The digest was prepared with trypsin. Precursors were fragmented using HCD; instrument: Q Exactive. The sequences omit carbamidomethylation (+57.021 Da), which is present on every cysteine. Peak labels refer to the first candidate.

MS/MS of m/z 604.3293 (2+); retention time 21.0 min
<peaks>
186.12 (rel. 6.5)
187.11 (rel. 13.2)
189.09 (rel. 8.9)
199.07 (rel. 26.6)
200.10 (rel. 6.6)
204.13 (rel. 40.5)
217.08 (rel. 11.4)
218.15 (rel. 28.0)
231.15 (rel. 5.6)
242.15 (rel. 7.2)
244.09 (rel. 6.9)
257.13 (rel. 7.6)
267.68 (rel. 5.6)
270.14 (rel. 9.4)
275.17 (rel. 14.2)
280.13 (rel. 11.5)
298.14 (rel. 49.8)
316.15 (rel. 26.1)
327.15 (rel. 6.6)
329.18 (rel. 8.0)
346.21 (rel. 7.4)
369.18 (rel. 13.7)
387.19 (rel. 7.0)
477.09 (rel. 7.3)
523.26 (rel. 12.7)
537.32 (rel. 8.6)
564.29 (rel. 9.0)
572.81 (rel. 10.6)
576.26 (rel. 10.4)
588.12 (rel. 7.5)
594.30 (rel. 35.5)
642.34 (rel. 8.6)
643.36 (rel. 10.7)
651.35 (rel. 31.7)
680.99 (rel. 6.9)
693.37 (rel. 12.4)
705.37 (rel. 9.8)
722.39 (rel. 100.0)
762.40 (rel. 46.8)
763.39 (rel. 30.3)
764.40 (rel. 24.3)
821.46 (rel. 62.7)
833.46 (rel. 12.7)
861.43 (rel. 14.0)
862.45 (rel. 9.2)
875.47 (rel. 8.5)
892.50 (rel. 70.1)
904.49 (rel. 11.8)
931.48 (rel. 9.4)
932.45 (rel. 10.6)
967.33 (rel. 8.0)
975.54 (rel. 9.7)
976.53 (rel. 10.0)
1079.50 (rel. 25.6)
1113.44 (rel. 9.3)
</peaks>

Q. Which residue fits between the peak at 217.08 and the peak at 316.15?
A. A residue mass of 99.07, that of valine (V), matches the observed gap of 99.07.

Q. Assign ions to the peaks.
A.
187.11  internal SV
189.09  a2
199.07  b2-H2O
217.08  b2
242.15  internal AVA
257.13  internal ANA
298.14  b3-H2O
316.15  b3
369.18  b4-H2O
537.32  y4
651.35  y5
705.37  y6-NH3
722.39  y6
821.46  y7
875.47  y8-NH3
892.50  y8

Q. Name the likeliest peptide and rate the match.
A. ESVAVANAYRK
Reliability: 90%
Lower-ranked matches: none

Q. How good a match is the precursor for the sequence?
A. Compared with the calculated m/z (604.3251), the error amounts to +6.9 ppm.

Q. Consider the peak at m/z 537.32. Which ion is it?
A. m/z 537.32: y4, the last 4 residues (AYRK), charge 1+.